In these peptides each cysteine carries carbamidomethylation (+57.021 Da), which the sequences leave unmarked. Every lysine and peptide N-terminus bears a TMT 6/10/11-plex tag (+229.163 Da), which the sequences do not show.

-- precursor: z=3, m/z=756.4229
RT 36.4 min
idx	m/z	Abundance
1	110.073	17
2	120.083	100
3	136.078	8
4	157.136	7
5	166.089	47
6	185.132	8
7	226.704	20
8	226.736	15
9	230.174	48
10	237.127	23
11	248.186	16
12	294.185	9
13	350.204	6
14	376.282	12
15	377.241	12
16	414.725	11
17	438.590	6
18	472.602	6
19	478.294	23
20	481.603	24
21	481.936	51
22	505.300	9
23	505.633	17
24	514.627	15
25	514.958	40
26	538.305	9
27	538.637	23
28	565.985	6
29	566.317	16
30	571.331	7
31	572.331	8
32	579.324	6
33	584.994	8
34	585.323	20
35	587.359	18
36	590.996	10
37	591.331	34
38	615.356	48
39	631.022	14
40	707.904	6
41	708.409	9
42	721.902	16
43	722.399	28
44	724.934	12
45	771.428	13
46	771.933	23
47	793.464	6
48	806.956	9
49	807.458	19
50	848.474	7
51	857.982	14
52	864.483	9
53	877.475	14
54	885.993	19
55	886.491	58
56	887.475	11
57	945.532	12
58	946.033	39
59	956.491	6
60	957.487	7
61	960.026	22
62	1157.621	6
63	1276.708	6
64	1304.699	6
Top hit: FTHPEDKEVATGFIAF
How sure: near certain
Modifications: only the fixed ones | Theoretical neutral mass: 2266.2040 Da | Intensity explained: 48% | Cleavages seen: 10 of 15 | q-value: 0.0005 | Stretches of unproven order: P4-D6, K7-E8, T11-G12, F13-I14
Ion assignments: 110.073 (immonium H), 120.083 (immonium F), 166.089 (y1), 230.174 (cleaved tag), 237.127 (y2), 377.241 (b1), 478.294 (b2), 587.359 (a3), 615.356 (b3), 721.902 (b8(2+)), 722.399 (b8(2+) iso1), 771.428 (b9(2+)), 771.933 (b9(2+) iso1), 806.956 (b10(2+)), 807.458 (y8-H2O), 848.474 (b11-H2O(2+)), 877.475 (b12-NH3(2+)), 885.993 (b12(2+)), 886.491 (y14-H2O(2+)), 956.491 (b6), 957.487 (b6 iso1)

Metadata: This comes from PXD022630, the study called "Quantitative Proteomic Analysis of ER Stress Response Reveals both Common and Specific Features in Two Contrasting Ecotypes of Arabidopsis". The sample was sourced from Arabidopsis thaliana. The sample: material: whole seedlings. The sample was digested using trypsin. Acquisition: HCD on Q Exactive.